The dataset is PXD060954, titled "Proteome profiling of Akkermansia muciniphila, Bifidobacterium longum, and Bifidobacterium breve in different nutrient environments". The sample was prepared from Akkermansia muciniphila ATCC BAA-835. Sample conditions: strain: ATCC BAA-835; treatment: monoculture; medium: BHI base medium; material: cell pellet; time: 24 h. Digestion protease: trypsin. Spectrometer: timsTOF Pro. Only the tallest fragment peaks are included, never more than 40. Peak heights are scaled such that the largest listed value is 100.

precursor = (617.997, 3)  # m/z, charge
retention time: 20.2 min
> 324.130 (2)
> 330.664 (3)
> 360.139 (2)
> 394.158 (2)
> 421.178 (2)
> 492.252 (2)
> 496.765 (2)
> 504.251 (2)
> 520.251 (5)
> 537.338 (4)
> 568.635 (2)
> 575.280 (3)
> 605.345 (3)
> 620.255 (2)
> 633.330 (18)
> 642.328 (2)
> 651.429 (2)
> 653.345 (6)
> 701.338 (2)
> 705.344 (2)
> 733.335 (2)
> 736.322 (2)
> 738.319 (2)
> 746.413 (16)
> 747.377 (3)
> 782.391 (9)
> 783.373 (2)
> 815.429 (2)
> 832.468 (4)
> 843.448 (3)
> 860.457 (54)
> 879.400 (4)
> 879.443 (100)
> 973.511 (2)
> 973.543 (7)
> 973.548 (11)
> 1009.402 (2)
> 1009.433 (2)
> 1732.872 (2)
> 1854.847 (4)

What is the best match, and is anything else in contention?
ADHPVLLNIPETEYLK
Confidence: 99%
Close rivals: nothing close

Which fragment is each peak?
b3 324.130, internal ETE 360.139, internal TEY 394.158, b4 421.178, a5 492.252, y8^2 496.765, b5 520.251, internal PVLLN 537.338, internal PETEY 620.255, b6 633.330, b12-NH3^2 642.328, y5 653.345, internal PETEYL 733.335, b7 746.413, y6 782.391, a8 832.468, b8 860.457, y7 879.443, b9 973.548

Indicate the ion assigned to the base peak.
m/z 879.443 is labelled y7, which refers to the last 7 residues (PETEYLK), charge 1+.

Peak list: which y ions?
y5, y6, y7 and y8.